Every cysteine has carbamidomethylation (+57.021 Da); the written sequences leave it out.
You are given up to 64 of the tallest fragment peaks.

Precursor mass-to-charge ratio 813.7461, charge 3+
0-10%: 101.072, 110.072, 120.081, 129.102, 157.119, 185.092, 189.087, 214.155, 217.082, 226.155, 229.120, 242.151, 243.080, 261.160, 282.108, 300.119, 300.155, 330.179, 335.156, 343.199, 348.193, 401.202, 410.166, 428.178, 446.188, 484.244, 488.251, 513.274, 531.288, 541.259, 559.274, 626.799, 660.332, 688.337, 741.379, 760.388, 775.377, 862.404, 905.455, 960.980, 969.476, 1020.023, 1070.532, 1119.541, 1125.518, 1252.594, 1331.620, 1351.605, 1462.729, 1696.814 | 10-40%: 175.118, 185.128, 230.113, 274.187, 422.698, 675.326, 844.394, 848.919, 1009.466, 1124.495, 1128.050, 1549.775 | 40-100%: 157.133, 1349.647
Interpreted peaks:
  157.13 a2
  1349.65 y10
  185.13 b2
  675.33 y10 2+
  844.39 y6-H2O
  1128.05 y18 2+
  1009.47 y7
  274.19 y2
  848.92 y13 2+
  1124.50 y8
  230.11 int. TQ
  1549.78 y12
  422.70 y6-H2O 2+
  175.12 y1
  217.08 int. DT
  531.29 y4
  300.16 b3
  905.46 y14 2+
  120.08 immonium F
  1119.54 y18-NH3 2+
  446.19 int. DTTQ
  1696.81 y13
  226.16 int. PK
  862.40 y6
  1070.53 y17 2+
  775.38 y12 2+
  660.33 y5
  1462.73 y11
  1252.59 y9
  343.20 int. TQL
  261.16 int. LF
  1020.02 y16 2+
  401.20 b4
  101.07 immonium Q
  189.09 int. DT-CO
  242.15 int. QL
  484.24 b5-H2O
  330.18 int. LFS-H2O
  348.19 int. LFS
  960.98 y15-NH3 2+
  488.25 int. PKDF
  1331.62 y10-H2O
  229.12 int. ID
  214.16 int. QL-CO
  626.80 y9 2+
  513.27 y4-H2O
Proposed peptide: AIDTTQLFSLPKDFW[+15.9949]EQEVR (0.90)
Theoretical neutral mass: 2438.2118 Da; Share of listed intensity explained: 88%; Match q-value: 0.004; Source protein: Phosphoenolpyruvate carboxykinase [GTP], mitochondrial (PCK2, Q16822); Taxon: Homo sapiens; Measured neutral mass: 2438.216 Da

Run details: The origin of the sample is Homo sapiens. Conditions of this sample: run type: fraction series; material: kidney cortex biopsy, pooled; fraction: gel slice 11. The proteins were cleaved with trypsin. Spectra were acquired on Q Exactive HF.